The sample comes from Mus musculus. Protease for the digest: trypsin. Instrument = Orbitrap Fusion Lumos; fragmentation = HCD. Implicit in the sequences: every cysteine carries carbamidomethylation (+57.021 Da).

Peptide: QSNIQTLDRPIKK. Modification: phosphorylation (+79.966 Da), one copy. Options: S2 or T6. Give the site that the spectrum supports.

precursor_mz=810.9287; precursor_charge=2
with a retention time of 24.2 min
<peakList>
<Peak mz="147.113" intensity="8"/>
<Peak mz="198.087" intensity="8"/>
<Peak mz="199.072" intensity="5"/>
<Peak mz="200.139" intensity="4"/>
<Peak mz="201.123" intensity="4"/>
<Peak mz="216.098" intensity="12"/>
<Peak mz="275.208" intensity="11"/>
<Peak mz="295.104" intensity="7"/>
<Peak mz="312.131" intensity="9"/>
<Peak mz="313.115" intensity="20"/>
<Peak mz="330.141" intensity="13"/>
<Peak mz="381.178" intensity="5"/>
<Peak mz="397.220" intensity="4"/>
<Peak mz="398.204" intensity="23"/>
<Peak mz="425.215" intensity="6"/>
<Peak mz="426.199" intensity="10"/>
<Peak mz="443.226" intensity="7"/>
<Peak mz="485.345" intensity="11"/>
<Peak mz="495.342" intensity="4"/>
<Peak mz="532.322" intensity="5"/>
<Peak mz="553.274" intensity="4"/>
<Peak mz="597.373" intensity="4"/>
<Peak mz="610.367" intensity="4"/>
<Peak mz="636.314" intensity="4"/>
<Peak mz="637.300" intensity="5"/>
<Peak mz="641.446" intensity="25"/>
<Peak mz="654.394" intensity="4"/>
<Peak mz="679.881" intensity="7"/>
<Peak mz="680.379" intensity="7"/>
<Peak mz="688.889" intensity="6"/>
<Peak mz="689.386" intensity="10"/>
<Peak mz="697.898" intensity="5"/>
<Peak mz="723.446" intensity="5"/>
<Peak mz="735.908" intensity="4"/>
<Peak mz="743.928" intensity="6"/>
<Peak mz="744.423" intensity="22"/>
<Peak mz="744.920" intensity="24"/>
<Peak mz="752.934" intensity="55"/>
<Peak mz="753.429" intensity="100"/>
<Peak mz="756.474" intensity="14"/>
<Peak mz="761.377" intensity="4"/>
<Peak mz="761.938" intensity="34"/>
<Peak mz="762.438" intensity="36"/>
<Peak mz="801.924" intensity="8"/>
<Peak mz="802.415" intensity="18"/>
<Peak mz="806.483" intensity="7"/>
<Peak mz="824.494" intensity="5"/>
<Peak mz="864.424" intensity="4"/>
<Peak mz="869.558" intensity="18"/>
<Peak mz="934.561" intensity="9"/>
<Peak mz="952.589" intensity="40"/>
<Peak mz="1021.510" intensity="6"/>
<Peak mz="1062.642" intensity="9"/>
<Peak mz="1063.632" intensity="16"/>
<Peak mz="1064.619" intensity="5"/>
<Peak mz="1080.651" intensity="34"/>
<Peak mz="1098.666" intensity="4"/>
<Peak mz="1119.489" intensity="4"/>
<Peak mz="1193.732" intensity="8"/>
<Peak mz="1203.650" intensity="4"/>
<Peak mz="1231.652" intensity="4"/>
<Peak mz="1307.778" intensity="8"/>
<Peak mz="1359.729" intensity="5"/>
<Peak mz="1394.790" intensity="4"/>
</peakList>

ion(s): b(2) at 216.098, b(3) at 330.141 and b(4) at 443.226 | fits: T6 | does not fit: S2. The modified site is T6, giving QSNIQT[Phospho]LDRPIKK.

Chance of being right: 99%
Ions assigned: 147.113: y(1), 198.087: b(2)-H2O, 199.072: b(2)-NH3, 216.098: b(2), 275.208: y(2), 295.104: internal-T[Phospho]L, 312.131: b(3)-H2O, 313.115: b(3)-NH3, 330.141: b(3), 425.215: b(4)-H2O, 426.199: b(4)-NH3, 443.226: b(4), 485.345: y(4), 495.342: internal-RPIK, 553.274: b(5)-H2O, 597.373: y(10)-H3PO4^2+, 641.446: y(5), 654.394: y(11)-H3PO4^2+, 688.889: b(12)-H3PO4^2+, 689.386: b(12)-H3PO4^2+ isotope, 756.474: y(6), 761.938: p-H3PO4^2+, 762.438: p-H3PO4^2+ isotope, 801.924: p-H2O^2+, 802.415: p-NH3^2+, 869.558: y(7), 952.589: y(8)-H3PO4, 1080.651: y(9)-H3PO4, 1119.489: b(9)-NH3, 1193.732: y(10)-H3PO4, 1307.778: y(11)-H3PO4